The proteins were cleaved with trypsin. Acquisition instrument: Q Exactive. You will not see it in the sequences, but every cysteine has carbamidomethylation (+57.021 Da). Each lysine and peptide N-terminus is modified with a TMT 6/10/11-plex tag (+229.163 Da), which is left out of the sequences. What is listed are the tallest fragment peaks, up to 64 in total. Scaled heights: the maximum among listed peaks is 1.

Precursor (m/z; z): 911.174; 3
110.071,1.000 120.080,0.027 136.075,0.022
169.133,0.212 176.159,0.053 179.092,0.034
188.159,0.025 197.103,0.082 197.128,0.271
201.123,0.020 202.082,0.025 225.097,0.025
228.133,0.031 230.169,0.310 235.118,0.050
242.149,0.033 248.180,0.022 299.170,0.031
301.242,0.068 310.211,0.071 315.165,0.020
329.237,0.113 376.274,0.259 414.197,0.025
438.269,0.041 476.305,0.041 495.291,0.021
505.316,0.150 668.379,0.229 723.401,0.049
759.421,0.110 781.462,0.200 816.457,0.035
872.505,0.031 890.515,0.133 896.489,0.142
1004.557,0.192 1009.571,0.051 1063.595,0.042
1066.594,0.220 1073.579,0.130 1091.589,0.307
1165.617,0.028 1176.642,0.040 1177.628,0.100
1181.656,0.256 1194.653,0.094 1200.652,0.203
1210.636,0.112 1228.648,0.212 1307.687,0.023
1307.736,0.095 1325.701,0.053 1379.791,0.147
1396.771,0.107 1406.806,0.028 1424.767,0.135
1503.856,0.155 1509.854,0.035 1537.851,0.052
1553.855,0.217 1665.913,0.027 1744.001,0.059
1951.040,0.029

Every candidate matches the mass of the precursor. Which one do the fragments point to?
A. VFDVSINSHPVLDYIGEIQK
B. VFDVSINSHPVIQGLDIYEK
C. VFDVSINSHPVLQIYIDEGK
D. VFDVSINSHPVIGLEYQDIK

It is B, VFDVSINSHPVIQGLDIYEK. b and y ions with a match: 14 for A, 22 for B, 16 for C and 14 for D.

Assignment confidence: 0.99
Identified fragments: 110.071 (H immonium) | 120.080 (F immonium) | 136.075 (Y immonium) | 169.133 (internal PV-CO) | 197.103 (internal SH-CO) | 197.128 (internal PV) | 201.123 (internal SI) | 202.082 (internal NS) | 225.097 (internal SH) | 228.133 (internal IN) | 230.169 (whole tag) | 235.118 (internal HP) | 242.149 (internal IQ) | 299.170 (internal IQG) | 301.242 (a1) | 310.211 (internal PVI) | 315.165 (internal SIN) | 329.237 (b1) | 376.274 (y1) | 414.197 (internal QGLD) | 438.269 (internal PVIQ) | 476.305 (b2) | 495.291 (internal PVIQG) | 505.316 (y2) | 668.379 (y3) | 759.421 (b5-H2O) | 781.462 (y4) | 872.505 (b6-H2O) | 890.515 (b6) | 896.489 (y5) | 1004.557 (b7) | 1009.571 (y6) | 1063.595 (a8) | 1066.594 (y7) | 1073.579 (b8-H2O) | 1091.589 (b8) | 1176.642 (y8-H2O) | 1177.628 (y8-NH3) | 1194.653 (y8) | 1200.652 (a9) | 1210.636 (b9-H2O) | 1228.648 (b9) | 1307.687 (b10-H2O) | 1307.736 (y9) | 1325.701 (b10) | 1396.771 (a11) | 1406.806 (y10) | 1424.767 (b11) | 1503.856 (y11) | 1509.854 (a12) | 1537.851 (b12) | 1665.913 (b13) | 1951.040 (b16)